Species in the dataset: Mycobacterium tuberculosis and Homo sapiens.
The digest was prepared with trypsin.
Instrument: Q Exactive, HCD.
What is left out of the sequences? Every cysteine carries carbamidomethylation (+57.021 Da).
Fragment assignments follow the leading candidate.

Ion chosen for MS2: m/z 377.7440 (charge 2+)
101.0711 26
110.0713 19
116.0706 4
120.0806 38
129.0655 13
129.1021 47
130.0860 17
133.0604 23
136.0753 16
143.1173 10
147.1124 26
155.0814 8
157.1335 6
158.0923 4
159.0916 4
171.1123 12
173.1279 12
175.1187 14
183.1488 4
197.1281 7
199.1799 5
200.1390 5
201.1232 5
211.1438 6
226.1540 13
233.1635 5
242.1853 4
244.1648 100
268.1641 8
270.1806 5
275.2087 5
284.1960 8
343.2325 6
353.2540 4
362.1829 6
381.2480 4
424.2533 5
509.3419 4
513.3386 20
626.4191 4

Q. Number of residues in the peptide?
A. Number of residues: 8.

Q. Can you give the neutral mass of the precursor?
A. From (m/z − 1.00728) × 2 we get 753.473 Da.

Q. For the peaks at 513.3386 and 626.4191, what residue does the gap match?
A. Subtraction gives 113.0805, which matches the residue mass of leucine or isoleucine (L/I) (113.0841).

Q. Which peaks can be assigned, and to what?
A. {"101.0711": "a2", "129.0655": "b2", "129.1021": "y1-H2O", "130.0860": "y1-NH3", "147.1124": "y1", "226.1540": "y2-H2O", "244.1648": "y2", "270.1806": "int. GLV", "284.1960": "int. IGL", "343.2325": "y3", "513.3386": "y5", "626.4191": "y6"}

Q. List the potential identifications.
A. GAIGLVPK
Estimated probability: 99%

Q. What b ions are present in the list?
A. b2.

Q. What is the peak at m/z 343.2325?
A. m/z 343.2325 corresponds to y3, i.e. the last 3 residues (VPK), charge 1+.